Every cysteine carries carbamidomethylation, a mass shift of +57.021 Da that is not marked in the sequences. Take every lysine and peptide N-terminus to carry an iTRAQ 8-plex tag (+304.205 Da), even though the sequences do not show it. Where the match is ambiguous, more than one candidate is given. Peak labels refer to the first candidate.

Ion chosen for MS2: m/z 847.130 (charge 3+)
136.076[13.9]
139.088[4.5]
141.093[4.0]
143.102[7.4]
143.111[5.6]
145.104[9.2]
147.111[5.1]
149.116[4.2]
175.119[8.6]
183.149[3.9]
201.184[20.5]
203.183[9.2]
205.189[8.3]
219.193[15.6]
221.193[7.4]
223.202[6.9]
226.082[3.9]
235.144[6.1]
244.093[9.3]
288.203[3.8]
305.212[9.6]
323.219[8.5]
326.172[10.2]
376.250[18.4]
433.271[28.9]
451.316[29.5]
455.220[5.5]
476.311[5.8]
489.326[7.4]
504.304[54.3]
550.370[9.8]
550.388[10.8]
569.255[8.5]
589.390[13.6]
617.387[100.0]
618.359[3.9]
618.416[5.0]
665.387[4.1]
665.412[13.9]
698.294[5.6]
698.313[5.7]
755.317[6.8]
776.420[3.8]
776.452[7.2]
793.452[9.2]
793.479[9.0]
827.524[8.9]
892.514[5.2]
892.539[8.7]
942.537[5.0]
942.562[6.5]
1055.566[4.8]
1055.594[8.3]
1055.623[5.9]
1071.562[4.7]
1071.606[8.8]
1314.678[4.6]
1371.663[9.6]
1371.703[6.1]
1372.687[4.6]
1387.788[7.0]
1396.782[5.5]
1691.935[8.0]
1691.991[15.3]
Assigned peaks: 451.316 -> y1 +K, 550.388 -> y2 +V, 665.412 -> y3 +D, 793.479 -> y4 +Q, 892.539 -> y5 +V, 1055.594 -> y6 +Y, 433.271 -> b1 +Q, 504.304 -> b2 +A, 617.387 -> b3 +I, 827.524 -> b5 +PL, 942.562 -> b6 +D, 1071.606 -> b7 +E, 1314.678 -> b9 +NE, 1371.703 -> b10 +G, 776.452 -> y4-NH3, 476.311 -> a2, 589.390 -> a3, 226.082 -> int(EN-H2O), 244.093 -> int(EN), 326.172 -> int(PLD), 569.255 -> int(PLDEN), 698.294 -> int(PLDENE), 136.076 -> imm. Y, 305.212 -> intact tag
Putative peptide: QAIPLDENEGIYVQDVK
Posterior probability: 99%
Monoisotopic mass: 2538.3791 Da
Matched intensity: 57%
Bond coverage: 14 of 16
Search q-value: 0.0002
Precursor neutral mass: 2538.368 Da

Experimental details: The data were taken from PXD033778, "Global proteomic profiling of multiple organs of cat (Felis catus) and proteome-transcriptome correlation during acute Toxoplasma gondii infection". Material from Felis catus was analysed. Conditions of this sample: time: 7 days post-infection. Enzyme: trypsin. Run on TripleTOF 5600.